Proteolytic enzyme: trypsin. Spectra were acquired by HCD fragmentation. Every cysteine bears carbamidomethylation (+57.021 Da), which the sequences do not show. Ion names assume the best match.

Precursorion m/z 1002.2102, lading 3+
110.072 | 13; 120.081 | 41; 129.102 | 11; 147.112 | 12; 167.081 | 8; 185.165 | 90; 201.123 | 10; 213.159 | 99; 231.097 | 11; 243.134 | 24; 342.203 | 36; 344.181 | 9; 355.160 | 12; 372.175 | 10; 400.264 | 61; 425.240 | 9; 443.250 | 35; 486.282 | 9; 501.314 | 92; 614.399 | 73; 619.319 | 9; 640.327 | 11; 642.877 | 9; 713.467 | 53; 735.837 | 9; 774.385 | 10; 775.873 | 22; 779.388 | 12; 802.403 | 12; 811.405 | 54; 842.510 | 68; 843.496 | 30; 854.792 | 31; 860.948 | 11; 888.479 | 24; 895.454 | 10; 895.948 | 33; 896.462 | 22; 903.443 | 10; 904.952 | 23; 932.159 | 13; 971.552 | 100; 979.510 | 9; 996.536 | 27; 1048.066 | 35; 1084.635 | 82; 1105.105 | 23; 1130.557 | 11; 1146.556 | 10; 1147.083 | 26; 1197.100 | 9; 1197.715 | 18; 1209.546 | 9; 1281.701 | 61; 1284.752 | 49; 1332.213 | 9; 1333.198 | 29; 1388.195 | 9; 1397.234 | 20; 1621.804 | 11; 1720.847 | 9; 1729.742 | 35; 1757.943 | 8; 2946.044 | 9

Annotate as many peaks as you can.
y1 (147.112); y3 (400.264); y4 (501.314); y5 (614.399); y6 (713.467); y7 (842.510); y8 (971.552); y8++ (486.282); y9 (1084.635); y10 (1197.715); y11 (1284.752); y11++ (642.877); y16 (1757.943); y19++ (1048.066); y23++ (1281.701); y24++ (1332.213); y24+++ (888.479); b2 (213.159); b3 (342.203); b4 (443.250); b15 (1621.804); b15++ (811.405); b16++ (860.948); y1-H2O (129.102); b4-H2O (425.240); b7-H2O (779.388); b15-H2O++ (802.403); b17-H2O++ (895.454); b17-NH3++ (895.948); a2 (185.165); p-NH3+++ (996.536); int. TV (201.123); int. ET (231.097); int. LE (243.134); int. LET (344.181); int. PQE (355.160); int. LEE (372.175); immonium H (110.072)

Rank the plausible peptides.
VLETPQEIHTVSSEAVSLLEEVITPRK (99%)